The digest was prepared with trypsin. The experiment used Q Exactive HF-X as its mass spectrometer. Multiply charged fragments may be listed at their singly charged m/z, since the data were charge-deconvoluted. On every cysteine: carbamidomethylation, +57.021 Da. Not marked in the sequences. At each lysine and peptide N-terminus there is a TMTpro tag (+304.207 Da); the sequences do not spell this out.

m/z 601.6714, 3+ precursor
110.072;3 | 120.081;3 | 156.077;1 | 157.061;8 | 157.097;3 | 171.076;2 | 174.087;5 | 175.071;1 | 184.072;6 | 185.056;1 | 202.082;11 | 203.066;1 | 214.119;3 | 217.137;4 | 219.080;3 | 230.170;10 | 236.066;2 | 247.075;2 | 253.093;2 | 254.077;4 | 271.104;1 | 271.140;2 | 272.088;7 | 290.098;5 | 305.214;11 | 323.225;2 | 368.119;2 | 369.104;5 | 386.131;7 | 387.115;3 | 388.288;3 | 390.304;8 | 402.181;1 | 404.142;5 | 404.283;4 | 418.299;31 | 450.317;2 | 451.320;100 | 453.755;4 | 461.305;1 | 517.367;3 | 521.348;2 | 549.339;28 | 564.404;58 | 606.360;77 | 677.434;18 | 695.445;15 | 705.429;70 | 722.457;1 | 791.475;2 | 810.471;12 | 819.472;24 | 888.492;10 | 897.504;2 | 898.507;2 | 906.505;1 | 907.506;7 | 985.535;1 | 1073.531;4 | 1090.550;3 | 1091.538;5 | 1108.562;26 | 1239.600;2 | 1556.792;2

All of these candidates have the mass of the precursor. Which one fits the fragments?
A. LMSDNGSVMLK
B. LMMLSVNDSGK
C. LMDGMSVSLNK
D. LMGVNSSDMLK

D

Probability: 99%
Ions assigned:
451.320	y1
606.360	b3
705.429	b4
564.404	y2
418.299	b1
549.339	b2
1108.562	b8
819.472	b5
677.434	y3-H2O
695.445	y3
810.471	y4
305.214	tag ion
202.082	int(NS)
888.492	b6-H2O
390.304	a1
157.061	int(SS-H2O)
272.088	int(SSD-H2O)
184.072	int(NS-H2O)
290.098	int(SSD)
1091.538	b8-NH3
174.087	int(NS-CO)
404.142	int(NSSD)
1090.550	b8-H2O
214.119	int(VN)
219.080	int(DM-CO)
157.097	int(GV)
271.140	int(GVN)
521.348	a2
1239.600	b9
791.475	a5
897.504	y5
247.075	int(DM)
175.071	int(SS)
906.505	b6
402.181	int(MGVN)
203.066	int(SD)
185.056	int(SD-H2O)